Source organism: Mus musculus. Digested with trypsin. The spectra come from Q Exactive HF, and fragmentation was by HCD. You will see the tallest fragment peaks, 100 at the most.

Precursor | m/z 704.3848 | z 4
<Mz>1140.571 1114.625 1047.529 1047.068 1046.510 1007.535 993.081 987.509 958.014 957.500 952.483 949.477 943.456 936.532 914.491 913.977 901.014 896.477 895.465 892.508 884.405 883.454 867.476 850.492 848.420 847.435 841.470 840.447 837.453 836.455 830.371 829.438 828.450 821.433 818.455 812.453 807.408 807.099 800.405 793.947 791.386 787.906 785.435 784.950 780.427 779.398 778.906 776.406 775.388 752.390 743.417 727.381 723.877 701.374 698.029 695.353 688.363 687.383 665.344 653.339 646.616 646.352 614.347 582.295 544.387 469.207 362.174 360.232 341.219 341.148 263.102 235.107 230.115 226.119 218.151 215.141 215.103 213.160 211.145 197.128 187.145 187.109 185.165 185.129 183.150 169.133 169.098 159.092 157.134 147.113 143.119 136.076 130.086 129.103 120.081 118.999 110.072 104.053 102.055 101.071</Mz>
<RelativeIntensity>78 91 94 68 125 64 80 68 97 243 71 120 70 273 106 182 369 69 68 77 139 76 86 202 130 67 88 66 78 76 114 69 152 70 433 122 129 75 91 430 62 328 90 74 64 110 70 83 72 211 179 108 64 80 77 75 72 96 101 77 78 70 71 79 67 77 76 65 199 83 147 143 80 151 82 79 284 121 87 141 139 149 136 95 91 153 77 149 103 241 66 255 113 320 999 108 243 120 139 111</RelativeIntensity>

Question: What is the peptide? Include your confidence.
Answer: VDFPQDQLATLTGRIQEAGTEVVKAK (almost certain)

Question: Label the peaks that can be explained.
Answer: 101.071 [immonium Q] | 102.055 [immonium E] | 120.081 [immonium F] | 129.103 [y1-H2O+] | 130.086 [y1-NH3+] | 147.113 [y1+] | 187.109 [a2+] | 215.103 [b2+] | 218.151 [y2+] | 230.115 [internal-AGT] | 341.148 [internal-PQD] | 362.174 [b3+] | 469.207 [internal-PQDQ] | 544.387 [y5+] | 743.417 [y14++] | 784.950 [y15-H2O++] | 785.435 [y15-NH3++] | 793.947 [y15++] | 818.455 [y23+++] | 828.450 [b15++] | 830.371 [b7+] | 850.492 [y16++] | 867.476 [y24+++] | 883.454 [b16-H2O++] | 892.508 [y17-NH3++] | 901.014 [y17++] | 936.532 [y18++] | 943.456 [b8+] | 993.081 [y19++] | 1114.625 [y21++]

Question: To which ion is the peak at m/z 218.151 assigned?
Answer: Peak m/z 218.151 -> y2+: the last 2 residues (AK), charge 1+.

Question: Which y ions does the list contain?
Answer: y1, y2, y5, y14, y15, y16, y17, y18, y19, y21, y23 and y24.

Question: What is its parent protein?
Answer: Malate dehydrogenase, mitochondrial (Mdh2, P08249), residues 216 to 241.